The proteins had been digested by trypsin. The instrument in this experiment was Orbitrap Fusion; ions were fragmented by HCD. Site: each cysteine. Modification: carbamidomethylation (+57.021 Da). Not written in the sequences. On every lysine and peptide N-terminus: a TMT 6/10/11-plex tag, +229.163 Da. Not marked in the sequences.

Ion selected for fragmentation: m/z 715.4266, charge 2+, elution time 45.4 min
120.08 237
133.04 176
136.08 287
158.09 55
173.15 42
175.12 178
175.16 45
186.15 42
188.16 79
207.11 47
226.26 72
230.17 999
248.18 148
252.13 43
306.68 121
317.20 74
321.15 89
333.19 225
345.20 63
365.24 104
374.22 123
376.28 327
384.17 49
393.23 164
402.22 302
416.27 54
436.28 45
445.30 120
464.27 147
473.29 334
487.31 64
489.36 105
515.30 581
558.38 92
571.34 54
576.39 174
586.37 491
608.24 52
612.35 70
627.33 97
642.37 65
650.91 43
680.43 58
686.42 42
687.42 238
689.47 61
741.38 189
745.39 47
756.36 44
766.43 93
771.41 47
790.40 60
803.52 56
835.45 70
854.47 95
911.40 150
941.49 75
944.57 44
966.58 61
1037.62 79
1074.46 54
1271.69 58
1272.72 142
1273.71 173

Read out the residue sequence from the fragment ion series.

Precursor neutral mass is 1428.839 Da (m/z 715.4266, charge state 2+).

y ions, from the C-terminus, starting at water plus a proton (19.018):
y1 376.28: +357.26 = K(+229.16)
y2 489.36: +113.08 = L/I
y3 576.39: +87.03 = S
y4 689.47: +113.08 = L/I
y5 803.52: +114.05 = N
y6 966.58: +163.06 = Y
y7 1037.62: +71.04 = A
End of the y ladder to MH+: 392.23 = Y with the terminal +229.16

Start at 1.007 (a proton) and follow the b series from the N-terminus:
b1 393.23: +392.22 = Y with the terminal +229.16
b2 464.27: +71.04 = A
b3 627.33: +163.06 = Y
b4 741.38: +114.05 = N
b5 854.47: +113.09 = L/I
b6 941.49: +87.02 = S
What is left from the last b ion to MH+ less water: 470.35 = a gap that fits K(+229.16) + L/I (order open)

YAYNISLK, calculated mass 1428.838 Da, is the peptide that was matched. Note that the steps do not separate L from I.

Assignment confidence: 99%
Ion assignments:
- 230.17: cleaved tag
- 376.28: y1+
- 136.08: imm Y
- 741.38: b4+
- 576.39: y3+
- 393.23: b1+
- 464.27: b2+
- 489.36: y2+
- 365.24: a1+
- 627.33: b3+
- 854.47: b5+
- 558.38: y3-H2O+
- 1037.62: y7+
- 941.49: b6+
- 689.47: y4+
- 966.58: y6+
- 803.52: y5+
- 436.28: a2+